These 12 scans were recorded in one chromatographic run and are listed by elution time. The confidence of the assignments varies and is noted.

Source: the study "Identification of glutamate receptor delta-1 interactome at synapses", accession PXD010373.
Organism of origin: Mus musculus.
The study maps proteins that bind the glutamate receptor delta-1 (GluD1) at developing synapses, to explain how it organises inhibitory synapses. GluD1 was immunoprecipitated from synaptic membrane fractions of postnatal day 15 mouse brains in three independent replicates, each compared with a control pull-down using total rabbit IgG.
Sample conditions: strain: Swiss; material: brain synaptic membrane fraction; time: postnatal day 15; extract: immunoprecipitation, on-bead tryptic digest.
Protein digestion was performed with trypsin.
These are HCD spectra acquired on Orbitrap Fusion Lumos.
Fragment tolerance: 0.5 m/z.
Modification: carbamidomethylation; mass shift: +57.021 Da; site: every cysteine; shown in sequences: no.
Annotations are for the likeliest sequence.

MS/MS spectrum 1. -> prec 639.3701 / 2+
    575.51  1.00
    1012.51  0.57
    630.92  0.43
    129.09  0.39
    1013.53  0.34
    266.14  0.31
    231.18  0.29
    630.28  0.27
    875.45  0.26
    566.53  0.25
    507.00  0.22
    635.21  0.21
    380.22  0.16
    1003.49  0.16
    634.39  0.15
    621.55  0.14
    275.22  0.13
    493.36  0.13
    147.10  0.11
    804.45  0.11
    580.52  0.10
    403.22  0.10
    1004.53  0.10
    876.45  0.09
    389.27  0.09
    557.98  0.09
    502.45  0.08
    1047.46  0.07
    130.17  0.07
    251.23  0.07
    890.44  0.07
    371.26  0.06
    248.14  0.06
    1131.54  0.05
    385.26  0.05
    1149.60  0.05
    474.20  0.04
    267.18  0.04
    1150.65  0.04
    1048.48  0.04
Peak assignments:
| m/z | ion |
|---|---|
| 147.10 | y1+ |
| 275.22 | y2+ |
| 804.45 | y7+ |
| 875.45 | y8+ |
| 1012.51 | y9+ |
| 507.00 | y9++ |
| 1149.60 | y10+ |
| 575.51 | y10++ |
| 266.14 | b2+ |
| 403.22 | b3+ |
| 474.20 | b4+ |
| 890.44 | b8+ |
| 1003.49 | b9+ |
| 502.45 | b9++ |
| 129.09 | y1-H2O+ |
| 371.26 | y3-NH3+ |
| 248.14 | b2-H2O+ |
| 385.26 | b3-H2O+ |
| 566.53 | b10++ or y10-H2O++ |
| 630.28 | p-H2O++ |
| 876.45 | y8+ isotope |
| 1004.53 | b9+ isotope |
| 1013.53 | y9+ isotope |
| 1150.65 | y10+ isotope |
Likeliest peptide: KHHASISELKK (near certain)
Neutral mass: 1276.726 Da

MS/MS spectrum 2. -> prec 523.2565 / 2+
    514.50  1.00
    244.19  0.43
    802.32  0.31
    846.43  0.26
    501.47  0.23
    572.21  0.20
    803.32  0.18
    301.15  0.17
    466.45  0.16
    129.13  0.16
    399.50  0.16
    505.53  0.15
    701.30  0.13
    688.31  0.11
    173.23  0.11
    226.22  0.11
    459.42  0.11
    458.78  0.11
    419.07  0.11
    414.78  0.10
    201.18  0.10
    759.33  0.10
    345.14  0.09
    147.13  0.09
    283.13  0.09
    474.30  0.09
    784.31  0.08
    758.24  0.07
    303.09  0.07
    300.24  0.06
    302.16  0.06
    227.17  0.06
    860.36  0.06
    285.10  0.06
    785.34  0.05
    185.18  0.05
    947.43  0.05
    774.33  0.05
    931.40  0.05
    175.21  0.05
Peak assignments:
| m/z | ion |
|---|---|
| 147.13 | y1+ |
| 244.19 | y2+ |
| 345.14 | y3+ |
| 474.30 | y4+ |
| 931.40 | y7+ |
| 466.45 | y7++ |
| 572.21 | b4+ |
| 701.30 | b5+ |
| 802.32 | b6+ |
| 129.13 | y1-H2O+ |
| 226.22 | y2-H2O+ |
| 758.24 | y6-NH3+ |
| 784.31 | b6-H2O+ |
| 774.33 | a6+ |
| 514.50 | p-H2O++ |
| 803.32 | b6+ isotope |
Likeliest peptide: NRWDETPK (very likely)
Neutral mass: 1044.498 Da

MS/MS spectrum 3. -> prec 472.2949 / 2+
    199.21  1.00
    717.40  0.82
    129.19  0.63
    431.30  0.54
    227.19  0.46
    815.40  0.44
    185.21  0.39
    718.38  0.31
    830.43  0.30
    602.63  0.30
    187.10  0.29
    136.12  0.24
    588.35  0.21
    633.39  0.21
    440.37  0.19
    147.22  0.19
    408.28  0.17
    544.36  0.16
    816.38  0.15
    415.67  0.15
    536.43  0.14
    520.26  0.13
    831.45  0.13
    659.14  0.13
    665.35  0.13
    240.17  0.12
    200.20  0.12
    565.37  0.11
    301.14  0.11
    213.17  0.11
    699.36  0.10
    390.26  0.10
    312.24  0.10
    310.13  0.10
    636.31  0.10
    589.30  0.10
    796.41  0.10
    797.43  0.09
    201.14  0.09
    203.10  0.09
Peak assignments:
| m/z | ion |
|---|---|
| 147.22 | y1+ |
| 390.26 | y3+ |
| 588.35 | y5+ |
| 717.40 | y6+ |
| 830.43 | y7+ |
| 415.67 | y7++ |
| 227.19 | b2+ |
| 129.19 | y1-H2O+ |
| 699.36 | y6-H2O+ |
| 665.35 | b6-NH3+ |
| 199.21 | a2+ |
| 589.30 | y5+ isotope |
| 718.38 | y6+ isotope |
| 831.45 | y7+ isotope |
Likeliest peptide: ILEVVKDK (likely)
Neutral mass: 942.575 Da

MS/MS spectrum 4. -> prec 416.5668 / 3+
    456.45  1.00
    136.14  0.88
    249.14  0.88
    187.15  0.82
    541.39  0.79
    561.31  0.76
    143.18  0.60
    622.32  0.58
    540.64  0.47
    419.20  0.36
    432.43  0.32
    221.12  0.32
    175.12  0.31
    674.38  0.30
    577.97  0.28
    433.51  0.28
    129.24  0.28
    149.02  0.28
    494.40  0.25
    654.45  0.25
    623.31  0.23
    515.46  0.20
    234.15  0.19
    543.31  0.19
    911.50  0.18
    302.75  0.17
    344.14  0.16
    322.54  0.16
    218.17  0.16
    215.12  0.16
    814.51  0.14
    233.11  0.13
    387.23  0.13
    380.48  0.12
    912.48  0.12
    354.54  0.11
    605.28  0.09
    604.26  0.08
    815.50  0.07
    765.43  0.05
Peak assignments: no assignments
Likeliest peptide: unidentified
Neutral mass: 1246.679 Da

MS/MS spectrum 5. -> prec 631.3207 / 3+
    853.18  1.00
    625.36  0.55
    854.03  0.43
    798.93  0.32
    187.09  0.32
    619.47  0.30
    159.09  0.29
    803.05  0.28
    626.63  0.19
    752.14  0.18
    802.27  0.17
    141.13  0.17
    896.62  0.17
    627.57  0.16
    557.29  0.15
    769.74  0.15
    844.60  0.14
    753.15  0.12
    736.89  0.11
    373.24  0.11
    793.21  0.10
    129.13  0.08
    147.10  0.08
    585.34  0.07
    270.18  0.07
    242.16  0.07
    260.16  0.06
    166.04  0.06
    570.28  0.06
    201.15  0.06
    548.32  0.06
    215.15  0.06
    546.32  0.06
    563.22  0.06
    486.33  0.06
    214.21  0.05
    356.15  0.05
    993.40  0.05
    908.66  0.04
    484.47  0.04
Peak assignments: no assignments
Likeliest peptide: unknown
Neutral mass: 1890.940 Da

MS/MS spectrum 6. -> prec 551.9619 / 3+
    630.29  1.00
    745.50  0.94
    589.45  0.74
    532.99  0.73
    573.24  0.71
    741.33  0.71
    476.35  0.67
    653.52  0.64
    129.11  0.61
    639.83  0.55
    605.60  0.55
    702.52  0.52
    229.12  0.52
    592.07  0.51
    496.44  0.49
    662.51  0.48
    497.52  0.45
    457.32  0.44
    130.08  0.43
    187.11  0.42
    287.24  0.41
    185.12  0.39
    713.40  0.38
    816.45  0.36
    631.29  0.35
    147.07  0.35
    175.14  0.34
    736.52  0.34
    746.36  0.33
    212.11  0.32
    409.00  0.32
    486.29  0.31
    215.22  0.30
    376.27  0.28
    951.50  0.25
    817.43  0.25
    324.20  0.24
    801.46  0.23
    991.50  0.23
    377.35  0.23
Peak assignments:
| m/z | ion |
|---|---|
| 147.07 | y1+ |
| 215.22 | y4++ |
| 486.29 | y5+ |
| 736.52 | y7+ |
| 951.50 | y9+ |
| 476.35 | y9++ |
| 532.99 | y10++ |
| 589.45 | y11++ |
| 639.83 | y12++ |
| 713.40 | y13++ |
| 229.12 | b2+ |
| 376.27 | b3+ |
| 129.11 | y1-H2O+ |
Likeliest peptide: NNFTLLTNLHGAPNK (near certain)
Neutral mass: 1652.864 Da

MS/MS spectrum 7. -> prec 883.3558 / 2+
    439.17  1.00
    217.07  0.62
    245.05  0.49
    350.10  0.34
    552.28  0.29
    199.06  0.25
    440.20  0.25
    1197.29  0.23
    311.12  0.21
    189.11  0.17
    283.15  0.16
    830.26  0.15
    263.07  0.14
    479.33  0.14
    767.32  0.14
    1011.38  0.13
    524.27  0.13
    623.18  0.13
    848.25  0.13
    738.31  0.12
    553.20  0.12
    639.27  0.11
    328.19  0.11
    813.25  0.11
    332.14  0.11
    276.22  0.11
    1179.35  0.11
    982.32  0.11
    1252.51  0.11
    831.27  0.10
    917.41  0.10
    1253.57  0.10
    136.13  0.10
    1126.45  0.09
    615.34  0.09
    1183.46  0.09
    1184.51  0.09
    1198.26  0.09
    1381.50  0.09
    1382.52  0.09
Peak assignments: no assignments
Likeliest peptide: no confident match
Neutral mass: 1764.697 Da

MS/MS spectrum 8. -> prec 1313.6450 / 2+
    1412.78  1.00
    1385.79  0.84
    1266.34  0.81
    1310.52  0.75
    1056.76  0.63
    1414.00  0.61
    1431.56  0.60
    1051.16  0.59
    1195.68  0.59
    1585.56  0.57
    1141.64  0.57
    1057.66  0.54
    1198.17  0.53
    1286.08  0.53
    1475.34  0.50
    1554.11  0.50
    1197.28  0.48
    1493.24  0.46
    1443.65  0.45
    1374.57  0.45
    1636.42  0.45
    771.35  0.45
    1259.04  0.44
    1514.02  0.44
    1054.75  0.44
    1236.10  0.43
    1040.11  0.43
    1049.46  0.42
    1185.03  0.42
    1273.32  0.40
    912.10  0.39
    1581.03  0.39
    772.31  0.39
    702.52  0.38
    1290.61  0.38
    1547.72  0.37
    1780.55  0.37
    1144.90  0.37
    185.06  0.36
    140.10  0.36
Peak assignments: no assignments
Likeliest peptide: unidentified
Neutral mass: 2625.275 Da

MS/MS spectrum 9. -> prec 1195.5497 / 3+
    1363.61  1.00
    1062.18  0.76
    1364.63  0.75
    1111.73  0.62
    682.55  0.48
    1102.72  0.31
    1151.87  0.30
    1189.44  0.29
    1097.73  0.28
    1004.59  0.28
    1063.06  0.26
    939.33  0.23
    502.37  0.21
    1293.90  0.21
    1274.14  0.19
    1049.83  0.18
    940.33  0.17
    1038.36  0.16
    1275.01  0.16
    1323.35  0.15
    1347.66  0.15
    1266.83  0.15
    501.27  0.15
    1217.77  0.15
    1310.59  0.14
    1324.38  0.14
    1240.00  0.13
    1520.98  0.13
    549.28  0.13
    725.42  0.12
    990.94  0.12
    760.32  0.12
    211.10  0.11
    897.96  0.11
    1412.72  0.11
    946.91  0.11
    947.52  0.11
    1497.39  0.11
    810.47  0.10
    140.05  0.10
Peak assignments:
| m/z | ion |
|---|---|
| 549.28 | y5+ |
| 810.47 | y7+ |
| 939.33 | y8+ |
| 1038.36 | y9+ |
| 1363.61 | y12+ |
| 682.55 | y12++ |
| 1049.83 | y28+++ |
| 211.10 | b2+ |
| 725.42 | b7+ |
| 760.32 | b14++ |
| 946.91 | b17++ |
| 1004.59 | b18++ |
| 1062.18 | b19++ |
| 1111.73 | b20++ |
| 1217.77 | b22++ |
| 1274.14 | b23++ |
| 1323.35 | b24++ |
| 1102.72 | b20-H2O++ |
| 1151.87 | y10+ or b21-NH3++ |
| 940.33 | y8+ isotope |
| 1364.63 | y12+ isotope |
Likeliest peptide: [-17.0265]-QVLDSKAPKPEDIDEEDDDVPDLVENFDEASK (very likely)
Neutral mass: 3583.627 Da

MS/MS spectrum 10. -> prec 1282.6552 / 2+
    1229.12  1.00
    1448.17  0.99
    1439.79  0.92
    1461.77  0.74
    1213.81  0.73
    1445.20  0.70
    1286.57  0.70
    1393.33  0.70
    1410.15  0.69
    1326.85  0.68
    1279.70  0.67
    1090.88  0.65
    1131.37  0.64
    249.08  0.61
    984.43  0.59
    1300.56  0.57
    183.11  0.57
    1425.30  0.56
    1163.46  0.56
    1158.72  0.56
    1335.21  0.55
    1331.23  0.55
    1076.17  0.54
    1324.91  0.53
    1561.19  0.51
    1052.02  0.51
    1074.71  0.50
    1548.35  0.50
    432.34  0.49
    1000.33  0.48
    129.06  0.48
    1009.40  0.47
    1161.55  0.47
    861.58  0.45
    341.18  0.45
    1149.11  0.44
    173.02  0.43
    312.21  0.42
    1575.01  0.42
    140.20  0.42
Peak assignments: no assignments
Likeliest peptide: unknown
Neutral mass: 2563.296 Da

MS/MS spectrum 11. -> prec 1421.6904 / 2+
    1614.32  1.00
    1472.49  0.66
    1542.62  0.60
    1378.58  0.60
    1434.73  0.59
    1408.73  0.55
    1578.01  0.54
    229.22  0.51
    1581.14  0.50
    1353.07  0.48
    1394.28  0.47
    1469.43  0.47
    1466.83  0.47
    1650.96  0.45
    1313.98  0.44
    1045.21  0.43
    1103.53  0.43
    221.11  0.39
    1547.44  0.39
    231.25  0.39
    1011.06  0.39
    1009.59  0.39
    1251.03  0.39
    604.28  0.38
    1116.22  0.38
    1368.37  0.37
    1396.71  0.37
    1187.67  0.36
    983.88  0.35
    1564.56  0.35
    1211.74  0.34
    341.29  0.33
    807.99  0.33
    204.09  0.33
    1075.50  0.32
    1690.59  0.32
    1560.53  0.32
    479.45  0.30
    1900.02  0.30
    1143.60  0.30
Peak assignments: no assignments
Likeliest peptide: none found
Neutral mass: 2841.366 Da

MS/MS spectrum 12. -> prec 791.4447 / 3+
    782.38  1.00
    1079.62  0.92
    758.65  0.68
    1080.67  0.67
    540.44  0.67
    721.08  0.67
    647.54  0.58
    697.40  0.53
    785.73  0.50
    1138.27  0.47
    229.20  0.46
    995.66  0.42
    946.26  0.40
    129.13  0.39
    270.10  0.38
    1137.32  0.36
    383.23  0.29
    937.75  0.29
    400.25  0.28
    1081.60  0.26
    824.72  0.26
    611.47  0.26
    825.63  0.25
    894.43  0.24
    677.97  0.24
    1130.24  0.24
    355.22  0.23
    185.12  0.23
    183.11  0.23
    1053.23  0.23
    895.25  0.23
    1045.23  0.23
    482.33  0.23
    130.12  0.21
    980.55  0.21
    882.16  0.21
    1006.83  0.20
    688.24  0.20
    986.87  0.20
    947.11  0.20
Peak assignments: no assignments
Likeliest peptide: no peptide assigned
Neutral mass: 2371.312 Da